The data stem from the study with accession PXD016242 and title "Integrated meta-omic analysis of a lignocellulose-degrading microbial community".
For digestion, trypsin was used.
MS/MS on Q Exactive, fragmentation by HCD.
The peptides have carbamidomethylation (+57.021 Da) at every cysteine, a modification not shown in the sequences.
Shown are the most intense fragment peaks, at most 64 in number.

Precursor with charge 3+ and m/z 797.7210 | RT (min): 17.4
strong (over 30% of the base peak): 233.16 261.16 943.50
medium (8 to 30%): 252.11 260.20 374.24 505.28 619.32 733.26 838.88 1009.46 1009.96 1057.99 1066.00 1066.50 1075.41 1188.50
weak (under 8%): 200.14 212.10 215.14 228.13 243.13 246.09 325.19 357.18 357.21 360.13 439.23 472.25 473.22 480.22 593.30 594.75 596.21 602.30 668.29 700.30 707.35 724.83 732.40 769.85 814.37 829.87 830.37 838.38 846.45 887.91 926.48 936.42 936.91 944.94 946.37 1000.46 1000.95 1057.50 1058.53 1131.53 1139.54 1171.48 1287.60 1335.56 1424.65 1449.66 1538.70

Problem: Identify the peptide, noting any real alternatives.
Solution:
1) IFIENVHNHNDDPNINMNLK 99%

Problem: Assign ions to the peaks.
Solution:
y2	260.20
y4	505.28
y5	619.32
y6	732.40
y7	846.45
y8	943.50
y8^2+	472.25
y9	1058.53
y11	1287.60
y12	1424.65
y13	1538.70
y13^2+	769.85
y14^2+	838.38
y15^2+	887.91
y16^2+	944.94
y18^2+	1066.00
y19^2+	1139.54
b2	261.16
b3	374.24
b12^2+	724.83
b14^2+	830.37
b17^2+	1009.46
y3-NH3	357.21
y5-NH3	602.30
y8-NH3	926.48
y14-NH3^2+	829.87
y16-NH3^2+	936.42
b17-H2O^2+	1000.46
b17-NH3^2+	1000.95
a2	233.16
internal NI-CO	200.14
internal PN	212.10
internal IE-CO	215.14
internal NI	228.13
internal IE	243.13
internal NM	246.09
internal HN	252.11
internal PNI	325.19
internal IEN	357.18
internal NMN	360.13
internal PNIN	439.23
internal NINM	473.22
internal ENVH	480.22
y14^2+ isotope	838.88
b17^2+ isotope	1009.96
y18^2+ isotope	1066.50

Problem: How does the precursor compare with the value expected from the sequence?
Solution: theoretical_mz=797.7219; error=-1.1 ppm.

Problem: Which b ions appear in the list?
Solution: b2, b3, b12, b14 and b17.

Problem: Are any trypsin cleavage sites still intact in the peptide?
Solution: Count: 0.

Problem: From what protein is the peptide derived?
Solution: YvlB/LiaX N-terminal domain-containing protein (Cthe_2130, A3DHA6, Acetivibrio thermocellus), residues 332 to 351.